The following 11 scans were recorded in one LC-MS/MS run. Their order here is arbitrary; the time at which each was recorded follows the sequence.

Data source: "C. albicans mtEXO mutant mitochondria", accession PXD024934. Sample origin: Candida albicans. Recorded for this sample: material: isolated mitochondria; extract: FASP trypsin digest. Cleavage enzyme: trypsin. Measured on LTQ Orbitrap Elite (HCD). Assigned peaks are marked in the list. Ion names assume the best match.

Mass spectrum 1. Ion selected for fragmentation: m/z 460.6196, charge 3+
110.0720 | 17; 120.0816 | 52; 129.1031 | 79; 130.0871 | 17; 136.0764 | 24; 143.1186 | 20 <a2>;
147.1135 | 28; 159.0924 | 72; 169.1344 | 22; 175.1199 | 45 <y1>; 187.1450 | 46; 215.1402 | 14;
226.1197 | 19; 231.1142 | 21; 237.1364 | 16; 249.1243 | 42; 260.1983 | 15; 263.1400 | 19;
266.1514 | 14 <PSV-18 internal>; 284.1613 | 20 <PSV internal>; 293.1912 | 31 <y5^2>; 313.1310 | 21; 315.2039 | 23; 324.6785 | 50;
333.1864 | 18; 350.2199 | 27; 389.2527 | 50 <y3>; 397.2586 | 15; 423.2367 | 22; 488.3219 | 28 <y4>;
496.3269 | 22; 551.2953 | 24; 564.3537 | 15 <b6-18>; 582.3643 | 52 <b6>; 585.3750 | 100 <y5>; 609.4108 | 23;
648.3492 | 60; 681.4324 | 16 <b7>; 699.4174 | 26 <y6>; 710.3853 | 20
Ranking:
- GLKPSVVNPVTLR, confident
Retention time: 66.9 min

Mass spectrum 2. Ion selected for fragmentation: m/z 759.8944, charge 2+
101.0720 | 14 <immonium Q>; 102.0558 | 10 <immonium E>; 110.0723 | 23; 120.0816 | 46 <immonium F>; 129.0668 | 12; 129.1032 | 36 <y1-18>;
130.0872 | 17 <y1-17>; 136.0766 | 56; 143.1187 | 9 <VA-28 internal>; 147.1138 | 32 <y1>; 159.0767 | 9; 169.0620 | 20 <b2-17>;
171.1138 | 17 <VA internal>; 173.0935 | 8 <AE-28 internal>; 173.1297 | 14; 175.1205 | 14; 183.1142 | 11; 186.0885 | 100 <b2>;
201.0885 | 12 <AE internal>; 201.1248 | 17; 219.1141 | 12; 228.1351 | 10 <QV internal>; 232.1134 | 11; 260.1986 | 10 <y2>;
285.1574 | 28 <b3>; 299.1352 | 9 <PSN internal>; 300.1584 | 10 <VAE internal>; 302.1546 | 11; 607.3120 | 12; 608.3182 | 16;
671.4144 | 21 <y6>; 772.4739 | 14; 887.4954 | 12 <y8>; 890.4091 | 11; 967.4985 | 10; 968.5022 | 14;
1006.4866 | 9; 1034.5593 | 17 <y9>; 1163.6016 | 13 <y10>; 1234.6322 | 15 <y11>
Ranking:
- GQVAEFDTPSNLLK, confident
Retention time: 93.9 min

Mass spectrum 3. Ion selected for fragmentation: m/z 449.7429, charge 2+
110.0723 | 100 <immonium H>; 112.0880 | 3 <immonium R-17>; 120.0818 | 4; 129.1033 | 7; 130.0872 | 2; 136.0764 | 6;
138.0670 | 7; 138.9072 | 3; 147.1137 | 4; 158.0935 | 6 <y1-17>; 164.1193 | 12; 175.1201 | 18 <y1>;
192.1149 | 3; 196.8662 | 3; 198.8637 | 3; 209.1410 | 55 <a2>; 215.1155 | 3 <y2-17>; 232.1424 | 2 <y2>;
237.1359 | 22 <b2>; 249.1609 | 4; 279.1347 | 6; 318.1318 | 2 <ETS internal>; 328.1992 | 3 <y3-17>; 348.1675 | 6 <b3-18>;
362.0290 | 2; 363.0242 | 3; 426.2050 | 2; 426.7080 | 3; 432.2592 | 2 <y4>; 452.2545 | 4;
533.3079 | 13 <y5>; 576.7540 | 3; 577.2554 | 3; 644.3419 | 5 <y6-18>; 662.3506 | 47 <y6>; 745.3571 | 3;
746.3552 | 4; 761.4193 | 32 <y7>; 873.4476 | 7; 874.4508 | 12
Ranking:
- HVETSLGR, confident
Retention time: 22.5 min

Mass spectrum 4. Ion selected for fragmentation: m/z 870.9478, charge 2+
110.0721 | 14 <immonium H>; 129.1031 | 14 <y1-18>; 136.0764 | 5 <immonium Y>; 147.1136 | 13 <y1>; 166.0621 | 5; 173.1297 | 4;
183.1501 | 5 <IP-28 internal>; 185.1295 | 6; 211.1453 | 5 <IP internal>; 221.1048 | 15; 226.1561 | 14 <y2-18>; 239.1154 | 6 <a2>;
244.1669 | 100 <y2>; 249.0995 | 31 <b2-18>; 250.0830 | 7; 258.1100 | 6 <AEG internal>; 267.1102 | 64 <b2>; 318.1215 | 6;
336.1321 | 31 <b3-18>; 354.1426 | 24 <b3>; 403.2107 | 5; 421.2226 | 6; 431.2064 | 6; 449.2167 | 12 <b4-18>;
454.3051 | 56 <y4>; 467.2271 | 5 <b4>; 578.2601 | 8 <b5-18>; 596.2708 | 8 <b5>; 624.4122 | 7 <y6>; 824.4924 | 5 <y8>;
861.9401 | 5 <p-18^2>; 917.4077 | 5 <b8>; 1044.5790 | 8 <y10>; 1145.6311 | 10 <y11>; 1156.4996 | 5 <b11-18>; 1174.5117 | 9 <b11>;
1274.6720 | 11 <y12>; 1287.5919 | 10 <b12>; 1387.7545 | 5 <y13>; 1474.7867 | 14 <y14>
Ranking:
- EHSIETGYAEGIPLPK, confident
Retention time: 78.3 min

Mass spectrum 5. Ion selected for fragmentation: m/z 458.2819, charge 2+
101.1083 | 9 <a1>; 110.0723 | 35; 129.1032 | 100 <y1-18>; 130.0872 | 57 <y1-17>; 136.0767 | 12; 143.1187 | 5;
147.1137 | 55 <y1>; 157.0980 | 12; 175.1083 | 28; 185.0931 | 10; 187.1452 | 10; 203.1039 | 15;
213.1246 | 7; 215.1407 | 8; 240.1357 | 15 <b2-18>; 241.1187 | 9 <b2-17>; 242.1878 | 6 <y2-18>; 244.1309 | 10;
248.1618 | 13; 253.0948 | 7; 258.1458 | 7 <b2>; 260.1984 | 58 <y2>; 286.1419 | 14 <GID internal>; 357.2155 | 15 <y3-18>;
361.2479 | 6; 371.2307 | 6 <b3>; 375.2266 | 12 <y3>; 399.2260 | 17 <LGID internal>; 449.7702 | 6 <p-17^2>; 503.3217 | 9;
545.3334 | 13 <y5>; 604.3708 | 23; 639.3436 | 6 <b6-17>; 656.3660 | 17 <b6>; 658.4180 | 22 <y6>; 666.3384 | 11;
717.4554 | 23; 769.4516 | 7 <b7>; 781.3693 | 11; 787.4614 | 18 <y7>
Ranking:
- KELGIDLK, confident
Retention time: 47.1 min

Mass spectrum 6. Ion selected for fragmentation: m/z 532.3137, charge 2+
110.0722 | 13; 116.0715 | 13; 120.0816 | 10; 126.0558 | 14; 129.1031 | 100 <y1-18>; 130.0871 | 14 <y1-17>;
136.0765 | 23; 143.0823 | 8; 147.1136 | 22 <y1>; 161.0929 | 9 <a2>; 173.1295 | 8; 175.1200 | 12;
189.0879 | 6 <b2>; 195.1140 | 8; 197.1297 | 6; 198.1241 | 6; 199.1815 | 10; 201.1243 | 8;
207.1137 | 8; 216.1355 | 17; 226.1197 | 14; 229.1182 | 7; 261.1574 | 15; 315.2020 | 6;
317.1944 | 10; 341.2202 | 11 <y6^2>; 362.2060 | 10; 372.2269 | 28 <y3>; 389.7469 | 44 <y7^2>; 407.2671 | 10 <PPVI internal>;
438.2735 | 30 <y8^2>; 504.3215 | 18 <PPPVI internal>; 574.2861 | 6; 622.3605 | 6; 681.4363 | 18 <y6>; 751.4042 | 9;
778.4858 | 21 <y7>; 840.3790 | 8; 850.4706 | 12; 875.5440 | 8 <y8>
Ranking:
- STPPPVIPQK, confident
Probable co-eluting peptide: SKVEFLTNK (2+), giving b2 216.1355, y2 261.1574, b3 315.2020, y3 362.2060, y5 622.3605, y6 751.4042, y7 850.4706
Retention time: 39.8 min

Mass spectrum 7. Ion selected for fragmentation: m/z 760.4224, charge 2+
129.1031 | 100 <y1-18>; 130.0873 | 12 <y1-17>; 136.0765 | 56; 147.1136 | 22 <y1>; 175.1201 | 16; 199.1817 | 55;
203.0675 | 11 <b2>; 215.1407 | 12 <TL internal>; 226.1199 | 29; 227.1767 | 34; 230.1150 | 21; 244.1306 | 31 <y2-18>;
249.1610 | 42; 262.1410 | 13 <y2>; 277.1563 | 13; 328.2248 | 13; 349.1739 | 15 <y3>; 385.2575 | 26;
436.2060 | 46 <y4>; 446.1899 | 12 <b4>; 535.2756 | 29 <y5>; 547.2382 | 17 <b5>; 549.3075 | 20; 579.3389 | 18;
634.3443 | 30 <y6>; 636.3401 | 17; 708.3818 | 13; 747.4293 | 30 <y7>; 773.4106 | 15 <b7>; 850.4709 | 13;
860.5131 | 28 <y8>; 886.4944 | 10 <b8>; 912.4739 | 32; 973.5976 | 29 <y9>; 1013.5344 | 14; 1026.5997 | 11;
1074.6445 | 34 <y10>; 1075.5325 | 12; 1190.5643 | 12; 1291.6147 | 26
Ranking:
- SDDKTLLIVVSSDK, fairly confident
Probable co-eluting peptide: ILTDYGFEGHPLR (2+), giving y1 175.1201, b2 227.1767, b3 328.2248, y3 385.2575, y5 579.3389, y6 708.3818, y8 912.4739, y9 1075.5325, y10 1190.5643, y11 1291.6147
Retention time: 76.3 min

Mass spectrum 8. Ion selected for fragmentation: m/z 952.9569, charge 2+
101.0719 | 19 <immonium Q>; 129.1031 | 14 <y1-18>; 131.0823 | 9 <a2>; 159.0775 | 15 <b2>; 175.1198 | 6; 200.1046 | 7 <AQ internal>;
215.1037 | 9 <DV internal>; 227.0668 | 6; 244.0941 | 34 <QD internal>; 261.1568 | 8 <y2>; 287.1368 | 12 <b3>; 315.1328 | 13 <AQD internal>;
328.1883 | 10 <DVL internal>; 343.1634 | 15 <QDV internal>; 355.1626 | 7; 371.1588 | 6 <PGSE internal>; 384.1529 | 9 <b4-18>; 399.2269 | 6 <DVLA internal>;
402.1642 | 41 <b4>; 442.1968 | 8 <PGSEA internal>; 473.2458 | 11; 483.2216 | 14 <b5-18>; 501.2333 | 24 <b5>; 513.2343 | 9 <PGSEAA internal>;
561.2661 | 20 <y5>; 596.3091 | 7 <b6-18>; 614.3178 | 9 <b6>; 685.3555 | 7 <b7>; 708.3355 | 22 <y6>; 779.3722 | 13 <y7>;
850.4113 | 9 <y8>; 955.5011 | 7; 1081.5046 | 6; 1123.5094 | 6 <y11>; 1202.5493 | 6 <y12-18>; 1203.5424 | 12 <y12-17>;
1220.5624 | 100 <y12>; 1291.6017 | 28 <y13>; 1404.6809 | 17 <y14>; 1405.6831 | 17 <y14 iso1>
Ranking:
- SAQDVLAPGSEAAFGNENK, confident
Retention time: 74.5 min

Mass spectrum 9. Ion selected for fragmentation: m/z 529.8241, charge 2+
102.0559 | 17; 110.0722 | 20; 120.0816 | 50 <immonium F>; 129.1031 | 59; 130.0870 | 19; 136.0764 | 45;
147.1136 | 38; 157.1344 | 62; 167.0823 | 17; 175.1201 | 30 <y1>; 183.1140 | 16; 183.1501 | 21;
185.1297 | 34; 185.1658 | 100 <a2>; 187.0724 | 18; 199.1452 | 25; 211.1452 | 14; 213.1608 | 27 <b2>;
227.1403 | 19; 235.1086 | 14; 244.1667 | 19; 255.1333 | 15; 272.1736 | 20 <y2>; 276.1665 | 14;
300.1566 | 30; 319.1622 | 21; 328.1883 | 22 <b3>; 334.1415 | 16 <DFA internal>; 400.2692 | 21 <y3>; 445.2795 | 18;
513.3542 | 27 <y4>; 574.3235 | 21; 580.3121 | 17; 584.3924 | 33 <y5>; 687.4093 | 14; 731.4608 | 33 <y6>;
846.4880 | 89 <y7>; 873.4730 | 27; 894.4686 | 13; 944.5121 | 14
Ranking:
- VIDFAIKPR, confident
Probable co-eluting peptide: LADAIEANLK (2+), giving y1 147.1136, b2 185.1297, b3 300.1566, y4 445.2795, y5 574.3235, y6 687.4093, y8 873.4730, y9 944.5121
Retention time: 63.7 min

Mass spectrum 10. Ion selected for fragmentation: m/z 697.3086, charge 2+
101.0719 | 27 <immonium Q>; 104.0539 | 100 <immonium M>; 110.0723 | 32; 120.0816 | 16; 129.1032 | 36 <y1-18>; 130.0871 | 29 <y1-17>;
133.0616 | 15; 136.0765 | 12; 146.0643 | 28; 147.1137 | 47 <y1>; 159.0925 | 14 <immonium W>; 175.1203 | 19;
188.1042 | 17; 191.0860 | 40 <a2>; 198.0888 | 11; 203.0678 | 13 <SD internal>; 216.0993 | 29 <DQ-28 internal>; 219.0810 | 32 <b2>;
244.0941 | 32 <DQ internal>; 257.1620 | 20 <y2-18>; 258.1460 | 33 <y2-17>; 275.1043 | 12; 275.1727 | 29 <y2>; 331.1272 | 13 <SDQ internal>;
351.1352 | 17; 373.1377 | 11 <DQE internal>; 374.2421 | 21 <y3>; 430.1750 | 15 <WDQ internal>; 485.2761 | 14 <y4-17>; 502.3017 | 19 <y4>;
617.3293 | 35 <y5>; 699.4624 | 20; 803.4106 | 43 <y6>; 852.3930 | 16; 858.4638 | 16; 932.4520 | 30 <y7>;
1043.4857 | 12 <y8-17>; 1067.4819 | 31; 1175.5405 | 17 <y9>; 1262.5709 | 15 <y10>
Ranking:
- MSDQEWDQVQK, confident
Retention time: 54.6 min

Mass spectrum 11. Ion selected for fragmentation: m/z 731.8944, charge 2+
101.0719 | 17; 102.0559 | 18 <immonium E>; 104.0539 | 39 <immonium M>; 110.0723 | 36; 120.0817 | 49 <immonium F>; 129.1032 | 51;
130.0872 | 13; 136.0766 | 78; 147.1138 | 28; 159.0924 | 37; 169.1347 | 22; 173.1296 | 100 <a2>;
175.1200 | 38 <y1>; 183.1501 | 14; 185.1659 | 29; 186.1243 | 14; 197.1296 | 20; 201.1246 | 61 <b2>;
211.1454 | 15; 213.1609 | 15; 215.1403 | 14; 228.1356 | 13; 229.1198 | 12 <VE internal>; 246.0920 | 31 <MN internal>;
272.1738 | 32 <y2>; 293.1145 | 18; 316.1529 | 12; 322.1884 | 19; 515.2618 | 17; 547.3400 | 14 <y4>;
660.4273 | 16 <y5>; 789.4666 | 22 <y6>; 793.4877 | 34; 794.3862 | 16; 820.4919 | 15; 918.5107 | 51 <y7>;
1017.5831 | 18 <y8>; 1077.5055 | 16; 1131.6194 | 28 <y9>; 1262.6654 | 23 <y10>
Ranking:
- SIMNVEELFKPR, confident
Retention time: 113.6 min